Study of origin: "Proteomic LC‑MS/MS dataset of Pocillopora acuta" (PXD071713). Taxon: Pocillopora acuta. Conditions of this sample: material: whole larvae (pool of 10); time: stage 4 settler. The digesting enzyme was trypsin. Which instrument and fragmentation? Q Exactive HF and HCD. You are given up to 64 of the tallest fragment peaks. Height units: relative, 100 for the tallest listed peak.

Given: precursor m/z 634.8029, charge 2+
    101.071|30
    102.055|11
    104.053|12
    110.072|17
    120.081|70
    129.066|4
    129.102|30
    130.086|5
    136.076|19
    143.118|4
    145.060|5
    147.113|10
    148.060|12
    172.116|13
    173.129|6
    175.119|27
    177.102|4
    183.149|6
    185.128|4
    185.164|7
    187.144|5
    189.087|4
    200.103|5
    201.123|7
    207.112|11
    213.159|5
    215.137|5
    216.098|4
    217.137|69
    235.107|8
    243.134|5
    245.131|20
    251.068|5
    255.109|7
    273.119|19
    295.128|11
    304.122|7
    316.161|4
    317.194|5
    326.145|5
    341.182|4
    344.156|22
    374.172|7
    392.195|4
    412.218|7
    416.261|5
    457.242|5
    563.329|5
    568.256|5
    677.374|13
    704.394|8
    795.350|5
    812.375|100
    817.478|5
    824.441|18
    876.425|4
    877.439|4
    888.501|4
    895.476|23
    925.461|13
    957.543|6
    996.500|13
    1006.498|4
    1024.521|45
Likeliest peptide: GSQALPFFMDR, strong, 90%
PTMs: none
Calculated mass: 1267.6019 Da
Mass error: -8.4 ppm
Intensity explained: 41%
Bond coverage: 6 of 10
Precursor neutral mass: 1267.591 Da
Residues the ladder does not order: G1-S2, P6-F7, F8-D10
What each peak is:
    101.071|30 = immonium Q
    102.055|11 = n/a
    104.053|12 = immonium M
    110.072|17 = n/a
    120.081|70 = immonium F
    129.066|4 = n/a
    129.102|30 = n/a
    130.086|5 = n/a
    136.076|19 = n/a
    143.118|4 = n/a
    145.060|5 = b2
    147.113|10 = n/a
    148.060|12 = n/a
    172.116|13 = n/a
    173.129|6 = n/a
    175.119|27 = y1
    177.102|4 = n/a
    183.149|6 = n/a
    185.128|4 = n/a
    185.164|7 = n/a
    187.144|5 = n/a
    189.087|4 = n/a
    200.103|5 = n/a
    201.123|7 = n/a
    207.112|11 = n/a
    213.159|5 = n/a
    215.137|5 = n/a
    216.098|4 = n/a
    217.137|69 = n/a
    235.107|8 = n/a
    243.134|5 = n/a
    245.131|20 = n/a
    251.068|5 = n/a
    255.109|7 = b3-H2O
    273.119|19 = b3
    295.128|11 = n/a
    304.122|7 = n/a
    316.161|4 = a4
    317.194|5 = n/a
    326.145|5 = b4-H2O
    341.182|4 = n/a
    344.156|22 = b4
    374.172|7 = n/a
    392.195|4 = internal PFF
    412.218|7 = n/a
    416.261|5 = n/a
    457.242|5 = b5
    563.329|5 = n/a
    568.256|5 = y4
    677.374|13 = n/a
    704.394|8 = n/a
    795.350|5 = y6-NH3
    812.375|100 = y6
    817.478|5 = n/a
    824.441|18 = n/a
    876.425|4 = n/a
    877.439|4 = n/a
    888.501|4 = n/a
    895.476|23 = n/a
    925.461|13 = y7
    957.543|6 = n/a
    996.500|13 = y8
    1006.498|4 = n/a
    1024.521|45 = n/a